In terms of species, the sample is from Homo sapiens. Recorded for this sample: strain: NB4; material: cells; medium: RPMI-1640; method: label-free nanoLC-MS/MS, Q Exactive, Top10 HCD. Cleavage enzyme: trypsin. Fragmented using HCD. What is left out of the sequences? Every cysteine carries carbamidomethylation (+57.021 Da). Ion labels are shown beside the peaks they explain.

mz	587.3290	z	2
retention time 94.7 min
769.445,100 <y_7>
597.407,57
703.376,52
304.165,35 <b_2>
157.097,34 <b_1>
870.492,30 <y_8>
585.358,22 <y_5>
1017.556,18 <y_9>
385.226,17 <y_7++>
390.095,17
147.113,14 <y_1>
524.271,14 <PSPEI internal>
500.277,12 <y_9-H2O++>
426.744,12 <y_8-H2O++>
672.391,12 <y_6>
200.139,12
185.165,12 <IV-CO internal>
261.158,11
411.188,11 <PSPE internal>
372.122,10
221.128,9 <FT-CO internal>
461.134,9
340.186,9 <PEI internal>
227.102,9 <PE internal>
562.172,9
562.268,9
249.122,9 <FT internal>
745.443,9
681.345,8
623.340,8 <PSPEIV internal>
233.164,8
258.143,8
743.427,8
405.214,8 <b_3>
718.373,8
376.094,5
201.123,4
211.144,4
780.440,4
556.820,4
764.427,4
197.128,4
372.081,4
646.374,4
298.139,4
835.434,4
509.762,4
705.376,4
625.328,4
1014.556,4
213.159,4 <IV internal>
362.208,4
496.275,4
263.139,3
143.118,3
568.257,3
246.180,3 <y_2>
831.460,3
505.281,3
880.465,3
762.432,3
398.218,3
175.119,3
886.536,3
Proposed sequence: [+43.0058]-LFTPSPEIVK
Match confidence: 99%
Mods: carbamylation on the N-terminus
Elemental formula: C55H88N12O16
Intensity explained: 54%
Neutral mass: 1172.643 Da
Order taken from the database: P6-I8